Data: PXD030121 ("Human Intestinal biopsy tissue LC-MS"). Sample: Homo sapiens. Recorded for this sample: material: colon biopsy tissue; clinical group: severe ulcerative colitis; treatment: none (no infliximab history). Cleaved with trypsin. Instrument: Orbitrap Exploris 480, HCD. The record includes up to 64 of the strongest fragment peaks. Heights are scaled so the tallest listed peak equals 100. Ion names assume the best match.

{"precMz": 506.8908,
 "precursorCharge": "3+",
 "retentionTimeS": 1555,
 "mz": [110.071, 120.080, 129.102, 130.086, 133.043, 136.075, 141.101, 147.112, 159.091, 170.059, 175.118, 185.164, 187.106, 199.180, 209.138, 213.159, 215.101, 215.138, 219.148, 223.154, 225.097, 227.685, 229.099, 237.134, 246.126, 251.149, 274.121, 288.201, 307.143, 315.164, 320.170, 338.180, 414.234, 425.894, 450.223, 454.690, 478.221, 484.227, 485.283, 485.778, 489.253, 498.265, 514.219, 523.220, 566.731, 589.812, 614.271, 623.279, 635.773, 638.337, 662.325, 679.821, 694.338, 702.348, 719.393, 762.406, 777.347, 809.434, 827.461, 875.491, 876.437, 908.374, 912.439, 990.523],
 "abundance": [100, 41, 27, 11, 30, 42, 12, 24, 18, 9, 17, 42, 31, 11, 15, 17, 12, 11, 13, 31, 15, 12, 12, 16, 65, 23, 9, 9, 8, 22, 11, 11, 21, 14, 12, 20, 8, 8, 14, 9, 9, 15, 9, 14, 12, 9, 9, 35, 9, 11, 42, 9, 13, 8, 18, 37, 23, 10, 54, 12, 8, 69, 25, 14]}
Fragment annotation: 147.112 y1, 307.143 y2, 908.374 y7, 454.690 y7²⁺, 523.220 y8²⁺, 566.731 y9²⁺, 623.279 y10²⁺, 679.821 y11²⁺, 274.121 b2, 129.102 y1-H2O, 130.086 y1-NH3, 514.219 y8-H2O²⁺, 614.271 y10-H2O²⁺, 133.043 a1, 246.126 a2, 320.170 LSH-H2O internal, 338.180 LSH internal, 110.071 imm. H, 159.091 imm. W
Peptide candidates:
1. C[+57.0215]ILSHPSC[+57.0215]AWC[+57.0215]K (near certain)
Formula: C64H99N19O18S3
Error: -4.7 ppm
Matched intensity: 37%
From protein: Integrin beta-7 (ITGB7, P26010)
Taxon: Homo sapiens
Residues whose order the peaks leave open: P6-W10